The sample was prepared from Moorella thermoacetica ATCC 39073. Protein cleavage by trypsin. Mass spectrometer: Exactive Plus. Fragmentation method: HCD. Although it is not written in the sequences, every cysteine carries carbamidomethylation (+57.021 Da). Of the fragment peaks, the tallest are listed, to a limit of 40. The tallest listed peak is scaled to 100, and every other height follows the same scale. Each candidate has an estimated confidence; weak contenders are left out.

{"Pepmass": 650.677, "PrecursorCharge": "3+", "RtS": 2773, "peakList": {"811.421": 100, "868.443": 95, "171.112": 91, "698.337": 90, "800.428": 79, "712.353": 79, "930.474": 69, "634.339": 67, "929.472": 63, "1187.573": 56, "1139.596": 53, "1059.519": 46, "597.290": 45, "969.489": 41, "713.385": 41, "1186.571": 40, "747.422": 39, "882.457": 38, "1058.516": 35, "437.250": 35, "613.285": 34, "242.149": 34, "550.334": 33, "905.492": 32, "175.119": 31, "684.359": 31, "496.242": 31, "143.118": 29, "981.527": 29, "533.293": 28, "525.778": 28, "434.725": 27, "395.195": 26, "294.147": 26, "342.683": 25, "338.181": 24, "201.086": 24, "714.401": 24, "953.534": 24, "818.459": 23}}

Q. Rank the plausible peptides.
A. ACRPQVVGLSALTTTTM[Oxidation]K, probability 99%

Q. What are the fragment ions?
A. 811.421 is b7 | 868.443 is b8 | 698.337 is y6 | 712.353 is b6 | 634.339 is y6-CH4SO | 1139.596 is b11 | 597.290 is y5 | 969.489 is y9 | 747.422 is y7-CH4SO | 882.457 is y8 | 613.285 is b5 | 905.492 is y9-CH4SO | 684.359 is a6 | 496.242 is y4 | 981.527 is b9 | 533.293 is y5-CH4SO | 525.778 is b10-H2O++ | 434.725 is b8++ | 395.195 is y3 | 294.147 is y2 | 953.534 is a9 | 818.459 is y8-CH4SO
Apparently also in the isolation window: LGAEESYIVYR (2+, m/z 650.33): 171.112 is b2 | 175.119 is y1 | 242.149 is b3 | 338.181 is y2 | 437.250 is y3 | 550.334 is y4 | 800.428 is y6 | 929.472 is y7 | 1058.516 is y8 | 1186.571 is y10